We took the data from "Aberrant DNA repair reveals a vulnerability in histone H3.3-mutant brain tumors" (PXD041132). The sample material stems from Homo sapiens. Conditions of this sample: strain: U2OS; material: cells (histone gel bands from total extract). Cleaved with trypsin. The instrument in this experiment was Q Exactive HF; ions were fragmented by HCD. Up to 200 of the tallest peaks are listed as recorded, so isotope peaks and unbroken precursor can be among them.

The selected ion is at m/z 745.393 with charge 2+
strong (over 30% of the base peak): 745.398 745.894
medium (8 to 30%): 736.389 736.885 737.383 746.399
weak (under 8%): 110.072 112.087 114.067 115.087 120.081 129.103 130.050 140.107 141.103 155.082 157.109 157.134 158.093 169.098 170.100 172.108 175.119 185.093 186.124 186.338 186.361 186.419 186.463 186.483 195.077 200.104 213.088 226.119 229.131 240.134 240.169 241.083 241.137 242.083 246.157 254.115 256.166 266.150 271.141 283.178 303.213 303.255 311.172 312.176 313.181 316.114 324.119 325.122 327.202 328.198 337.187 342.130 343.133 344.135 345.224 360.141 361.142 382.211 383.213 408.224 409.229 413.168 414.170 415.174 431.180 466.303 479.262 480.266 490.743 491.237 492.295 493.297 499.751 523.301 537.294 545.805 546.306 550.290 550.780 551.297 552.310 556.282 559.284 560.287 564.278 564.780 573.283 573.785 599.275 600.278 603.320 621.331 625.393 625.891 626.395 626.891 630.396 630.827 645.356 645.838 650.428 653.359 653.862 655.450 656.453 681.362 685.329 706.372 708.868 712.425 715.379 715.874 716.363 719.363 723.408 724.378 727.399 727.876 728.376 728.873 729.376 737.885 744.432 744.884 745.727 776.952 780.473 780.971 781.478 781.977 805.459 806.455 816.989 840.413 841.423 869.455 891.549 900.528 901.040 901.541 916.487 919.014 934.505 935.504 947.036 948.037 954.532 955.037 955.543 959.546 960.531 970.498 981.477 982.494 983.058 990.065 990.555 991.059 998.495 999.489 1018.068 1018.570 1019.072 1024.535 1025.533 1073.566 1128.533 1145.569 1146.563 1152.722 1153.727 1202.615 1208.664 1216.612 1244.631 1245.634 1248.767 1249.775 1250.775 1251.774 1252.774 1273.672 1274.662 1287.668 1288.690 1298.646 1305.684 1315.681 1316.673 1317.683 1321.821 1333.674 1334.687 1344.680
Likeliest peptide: QAAEREK(prop)EFVAR, probability 0.90
PTMs: propionylation on K7
Elemental formula: C64H104N20O21
Calculated mass: 1488.7685 Da
Backbone bonds with an ion: 11 of 11
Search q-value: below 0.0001
Taxon: Homo sapiens
Precursor neutral mass: 1488.771 Da
Order taken from the database: none
Identified fragments: 745.398 parent++, 745.894 parent++ isotope, 746.399 parent++ 2nd isotope, 736.885 parent-NH3++, 736.389 parent-H2O++, 737.383 parent-NH3++ isotope, 175.119 y1, 492.295 y4, 737.885 parent-NH3++ 2nd isotope, 998.495 b8, 545.805 y8++, 805.459 y6, 934.505 y7, 229.131 y2-NH3, 246.157 y2, 120.081 imm(F), 546.306 y8++ isotope, 999.489 b8 isotope, 200.104 b2, 1145.569 b9, 172.108 a2, 158.093 y1-NH3, 685.329 b6, 1244.631 b10, 493.297 y4 isotope, 345.224 y3, 573.283 b9++, 499.751 b8++, 916.487 y7-H2O, 1202.615 y9-NH3, 1128.533 b9-NH3, 328.198 y3-NH3, 112.087 imm(R-NH3), 935.504 y7 isotope, 970.498 a8, 564.278 b9-H2O++, 1298.646 b11-NH3, 681.362 y11++, 1245.634 b10 isotope, 869.455 b7, 573.785 b9++ isotope, 537.294 y8-NH3++, 490.743 b8-H2O++, 491.237 b8-NH3++, 254.115 b3-NH3, 1146.563 b9 isotope, 157.109 y1-H2O, 271.141 b3, 564.780 b9-H2O++ isotope, 556.282 b5